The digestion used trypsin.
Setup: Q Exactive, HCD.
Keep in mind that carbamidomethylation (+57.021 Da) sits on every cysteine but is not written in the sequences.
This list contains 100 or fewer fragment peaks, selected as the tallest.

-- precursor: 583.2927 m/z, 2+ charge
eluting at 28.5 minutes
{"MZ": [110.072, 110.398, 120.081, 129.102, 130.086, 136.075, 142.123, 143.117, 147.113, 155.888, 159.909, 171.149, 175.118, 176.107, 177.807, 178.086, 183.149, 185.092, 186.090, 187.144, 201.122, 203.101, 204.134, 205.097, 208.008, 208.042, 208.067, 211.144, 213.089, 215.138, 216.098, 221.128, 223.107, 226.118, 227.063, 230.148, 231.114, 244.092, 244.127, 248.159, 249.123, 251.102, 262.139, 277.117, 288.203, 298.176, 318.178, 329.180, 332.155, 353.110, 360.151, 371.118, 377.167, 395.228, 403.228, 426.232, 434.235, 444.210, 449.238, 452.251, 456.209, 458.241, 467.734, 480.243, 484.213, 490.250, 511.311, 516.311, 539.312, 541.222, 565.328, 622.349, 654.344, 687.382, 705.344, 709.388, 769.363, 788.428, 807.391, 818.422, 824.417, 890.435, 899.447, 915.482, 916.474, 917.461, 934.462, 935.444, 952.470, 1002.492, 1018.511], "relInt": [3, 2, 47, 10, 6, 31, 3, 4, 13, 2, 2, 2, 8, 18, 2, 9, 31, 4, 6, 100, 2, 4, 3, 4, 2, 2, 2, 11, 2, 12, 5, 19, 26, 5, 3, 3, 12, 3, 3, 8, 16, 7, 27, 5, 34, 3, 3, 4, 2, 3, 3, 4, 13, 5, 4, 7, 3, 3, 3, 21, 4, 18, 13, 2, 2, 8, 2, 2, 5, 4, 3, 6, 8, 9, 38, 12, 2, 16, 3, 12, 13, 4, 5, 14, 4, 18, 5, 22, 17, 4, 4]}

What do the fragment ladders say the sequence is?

Precursor record: m/z 583.2927 | charge 2+ | neutral mass 1164.571 Da.

y series, read from the C-terminus, beginning at water plus a proton (19.018):
y1 175.118: +156.100 = R
y2 288.203: +113.085 = L/I
y3 403.228: +115.025 = D
y4 516.311: +113.083 = L/I
y6 687.382: +171.071 = maybe G + N; order not shown
y7 788.428: +101.046 = T
y8 917.461: +129.033 = E
y9 1018.511: +101.050 = T
MH+ minus the last y ion: 147.07 = F

Partial sequence: FTET<171.071>LDLR. L is written for L/I.

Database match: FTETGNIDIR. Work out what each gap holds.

- GN: calculated 171.064, observed 171.071
The peptide's calculated mass is 1164.578 Da.

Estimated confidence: 90%
Marked peaks: 175.12 is y1 | 288.20 is y2 | 403.23 is y3 | 516.31 is y4 | 687.38 is y6 | 788.43 is y7 | 917.46 is y8 | 1018.51 is y9 | 249.12 is b2 | 899.45 is y8-H2O | 231.11 is b2-H2O | 360.15 is b3-H2O | 221.13 is a2 | 120.08 is imm F